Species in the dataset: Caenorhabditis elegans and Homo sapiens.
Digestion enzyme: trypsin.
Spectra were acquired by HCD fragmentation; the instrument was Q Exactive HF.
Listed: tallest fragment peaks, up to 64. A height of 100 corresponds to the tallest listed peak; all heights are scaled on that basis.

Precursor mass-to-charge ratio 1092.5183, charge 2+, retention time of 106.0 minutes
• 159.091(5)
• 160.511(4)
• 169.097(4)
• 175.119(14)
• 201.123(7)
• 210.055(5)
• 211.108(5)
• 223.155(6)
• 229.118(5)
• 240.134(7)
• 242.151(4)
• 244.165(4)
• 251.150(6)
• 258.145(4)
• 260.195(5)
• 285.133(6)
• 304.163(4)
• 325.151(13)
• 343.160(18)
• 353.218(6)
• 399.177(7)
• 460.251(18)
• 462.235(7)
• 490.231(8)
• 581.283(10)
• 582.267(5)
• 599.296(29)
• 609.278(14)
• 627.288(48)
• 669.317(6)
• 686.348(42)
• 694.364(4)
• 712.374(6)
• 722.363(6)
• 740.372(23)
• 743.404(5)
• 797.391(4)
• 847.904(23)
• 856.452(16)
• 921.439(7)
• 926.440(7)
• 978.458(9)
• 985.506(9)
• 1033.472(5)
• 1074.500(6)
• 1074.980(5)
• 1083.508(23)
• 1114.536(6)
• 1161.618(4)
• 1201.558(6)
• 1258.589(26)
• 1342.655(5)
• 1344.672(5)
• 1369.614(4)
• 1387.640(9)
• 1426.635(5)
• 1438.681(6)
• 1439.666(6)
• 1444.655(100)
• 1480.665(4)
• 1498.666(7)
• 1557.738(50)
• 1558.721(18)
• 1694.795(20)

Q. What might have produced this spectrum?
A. EVNFHIGEGSEEGLPEGVER
How sure: almost certain, 99%

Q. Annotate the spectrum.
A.
| m/z | ion |
|---|---|
| 175.119 | y1 |
| 201.123 | a2 |
| 211.108 | b2-H2O |
| 223.155 | internal HI-CO |
| 229.118 | b2 |
| 251.150 | internal HI |
| 285.133 | internal FH |
| 304.163 | y2 |
| 325.151 | b3-H2O |
| 343.160 | b3 |
| 399.177 | internal NFH |
| 460.251 | y4 |
| 462.235 | a4 |
| 490.231 | b4 |
| 599.296 | a5 |
| 609.278 | b5-H2O |
| 627.288 | b5 |
| 669.317 | y6-NH3 |
| 686.348 | y6 |
| 712.374 | a6 |
| 722.363 | b6-H2O |
| 740.372 | b6 |
| 797.391 | b7 |
| 847.904 | y16++ |
| 856.452 | y8 |
| 921.439 | y17++ |
| 926.440 | b8 |
| 978.458 | y18++ |
| 1083.508 | prec-H2O++ |
| 1114.536 | y10 |
| 1201.558 | y11 |
| 1258.589 | y12 |
| 1369.614 | y13-H2O |
| 1387.640 | y13 |
| 1426.635 | y14-H2O |
| 1444.655 | y14 |
| 1480.665 | b14-H2O |
| 1498.666 | b14 |
| 1557.738 | y15 |
| 1694.795 | y16 |

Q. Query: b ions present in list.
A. b2, b3, b4, b5, b6, b7, b8 and b14.

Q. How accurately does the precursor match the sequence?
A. We calculate m/z 1092.5138, so the error is +4.1 ppm.

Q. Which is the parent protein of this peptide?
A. peptidylprolyl isomerase (fkb-6, O45418, Caenorhabditis elegans), residues 170 to 189.